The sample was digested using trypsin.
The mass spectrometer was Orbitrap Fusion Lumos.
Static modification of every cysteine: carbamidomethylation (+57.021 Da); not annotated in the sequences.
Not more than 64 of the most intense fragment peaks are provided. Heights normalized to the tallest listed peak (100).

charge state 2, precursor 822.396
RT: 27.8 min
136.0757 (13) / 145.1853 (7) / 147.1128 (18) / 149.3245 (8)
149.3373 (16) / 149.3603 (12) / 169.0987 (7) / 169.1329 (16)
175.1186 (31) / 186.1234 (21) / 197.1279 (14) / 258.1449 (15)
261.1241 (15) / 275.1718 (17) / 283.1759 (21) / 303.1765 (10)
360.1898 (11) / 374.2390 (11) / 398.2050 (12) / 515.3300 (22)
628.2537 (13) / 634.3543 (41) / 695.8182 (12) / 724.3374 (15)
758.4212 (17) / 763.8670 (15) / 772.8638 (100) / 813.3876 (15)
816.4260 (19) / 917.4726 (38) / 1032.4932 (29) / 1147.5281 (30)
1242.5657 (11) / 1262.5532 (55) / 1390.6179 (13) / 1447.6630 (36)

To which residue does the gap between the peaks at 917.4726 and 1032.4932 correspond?
The distance between the peaks is 115.0206, which fits the residue mass of aspartate (D), 115.0269.

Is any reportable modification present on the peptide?
Nope.

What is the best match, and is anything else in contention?
#1 VPGKDDDTGEDLVQR	0.99

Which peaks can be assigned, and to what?
169.1329: a2
175.1186: y1
186.1234: int GK
197.1279: b2
283.1759: int PGK
303.1765: y2
398.2050: int PGKD
515.3300: y4
628.2537: int PGKDDD
695.8182: y12^2
724.3374: y13^2
763.8670: y14-H2O^2
772.8638: y14^2
813.3876: precursor-H2O^2
816.4260: y7
917.4726: y8
1032.4932: y9
1147.5281: y10
1242.5657: b12
1262.5532: y11
1447.6630: y13

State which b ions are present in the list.
b2 and b12.

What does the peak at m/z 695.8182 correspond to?
mz=695.8182; ion=y12^2; description=the last 12 residues (KDDDTGEDLVQR), charge 2+

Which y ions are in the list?
y1, y2, y4, y7, y8, y9, y10, y11, y12, y13 and y14.

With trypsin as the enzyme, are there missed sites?
Missed cleavage count: 1; located after K4.